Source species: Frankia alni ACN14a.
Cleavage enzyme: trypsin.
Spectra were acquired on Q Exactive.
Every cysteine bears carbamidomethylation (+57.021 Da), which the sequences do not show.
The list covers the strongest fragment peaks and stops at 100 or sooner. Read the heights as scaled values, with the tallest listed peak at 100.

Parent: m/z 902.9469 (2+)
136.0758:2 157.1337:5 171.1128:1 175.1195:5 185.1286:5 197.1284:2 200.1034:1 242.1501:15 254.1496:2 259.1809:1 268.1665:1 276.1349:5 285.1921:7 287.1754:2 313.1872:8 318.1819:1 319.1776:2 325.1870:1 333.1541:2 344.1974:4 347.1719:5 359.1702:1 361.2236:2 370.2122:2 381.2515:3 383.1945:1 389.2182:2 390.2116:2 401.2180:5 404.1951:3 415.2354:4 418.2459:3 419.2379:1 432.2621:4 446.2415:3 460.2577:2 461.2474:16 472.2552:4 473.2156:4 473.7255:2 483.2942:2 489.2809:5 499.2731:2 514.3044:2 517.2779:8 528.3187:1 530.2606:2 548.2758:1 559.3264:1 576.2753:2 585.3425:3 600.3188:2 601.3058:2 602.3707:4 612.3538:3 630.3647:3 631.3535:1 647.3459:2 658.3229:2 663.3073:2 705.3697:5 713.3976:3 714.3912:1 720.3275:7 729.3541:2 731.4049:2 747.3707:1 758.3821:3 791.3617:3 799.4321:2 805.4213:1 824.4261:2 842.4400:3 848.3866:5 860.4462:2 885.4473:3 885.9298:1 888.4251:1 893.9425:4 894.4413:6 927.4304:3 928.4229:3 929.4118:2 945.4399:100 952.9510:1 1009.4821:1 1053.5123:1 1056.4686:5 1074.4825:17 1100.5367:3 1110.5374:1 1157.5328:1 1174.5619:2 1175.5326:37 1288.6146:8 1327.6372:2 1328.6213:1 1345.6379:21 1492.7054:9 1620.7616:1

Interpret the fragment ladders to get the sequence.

With a charge of 2+, the precursor at m/z 902.9469 amounts to 1803.879 Da as a neutral molecule.

The y-ion series, read from the C-terminus, with a start of 19.018 (water plus a proton):
y1 175.1195: +156.1017 = R
y? 390.2116: +215.0921 = tentatively N + T, or Q + S, order unknown
y? 461.2474: +71.0358 = A
y? 576.2753: +115.0279 = D
y? 663.3073: +87.0320 = S
y? 720.3275: +57.0202 = G
y? 791.3617: +71.0342 = A
y? 848.3866: +57.0249 = G
y? 945.4399: +97.0533 = P
y? 1074.4825: +129.0426 = E
y? 1175.5326: +101.0501 = T
y? 1288.6146: +113.0820 = L/I
y? 1345.6379: +57.0233 = G
y? 1492.7054: +147.0675 = F
y? 1620.7616: +128.0562 = tentatively Q, or A + G, order unknown
From the last y ion to the intact peptide (MH+): 184.12 = tentatively A + L/I, order unknown

b series, read from the N-terminus, starting from a proton (1.007):
b2 185.1286: +184.1213 = tentatively A + L/I, order unknown
b3 242.1501: +57.0215 = G
b4 313.1872: +71.0371 = A
b5 460.2577: +147.0705 = F
b6 517.2779: +57.0202 = G
b7 630.3647: +113.0868 = L/I
b8 731.4049: +101.0402 = T
b9 860.4462: +129.0413 = E

Combined: {184.1213}GAFGLTEPGAGSDA{215.0921}R. These steps give only the mass of each gap. Read L as L or I.

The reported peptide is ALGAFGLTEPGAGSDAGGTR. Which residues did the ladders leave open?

AL accounts for the 184.1213 gap (calc. 184.121).
GGT accounts for the 215.0921 gap (calc. 215.091).
Total: 1803.875 Da calculated, 1803.879 Da from the precursor.

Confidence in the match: 99%
Assigned peaks: a2 (157.1337) | int. LG (171.1128) | y1 (175.1195) | b2 (185.1286) | b3 (242.1501) | int. GAF (276.1349) | a4 (285.1921) | b4 (313.1872) | int. FGL (318.1819) | int. GAFG (333.1541) | int. LGAF (389.2182) | y4 (390.2116) | a5 (432.2621) | b5 (460.2577) | y5 (461.2474) | a6 (489.2809) | b6 (517.2779) | y6 (576.2753) | a7 (602.3707) | b7-H2O (612.3538) | b7 (630.3647) | y7 (663.3073) | b8-H2O (713.3976) | y8 (720.3275) | b8 (731.4049) | y9 (791.3617) | b9-H2O (842.4400) | y10 (848.3866) | b9 (860.4462) | parent-H2O(2+) (893.9425) | parent-NH3(2+) (894.4413) | y11-H2O (927.4304) | y11 (945.4399) | y12-H2O (1056.4686) | y12 (1074.4825) | y13 (1175.5326) | y14 (1288.6146) | y15-H2O (1327.6372) | y15-NH3 (1328.6213) | y15 (1345.6379) | y16 (1492.7054) | y18 (1620.7616)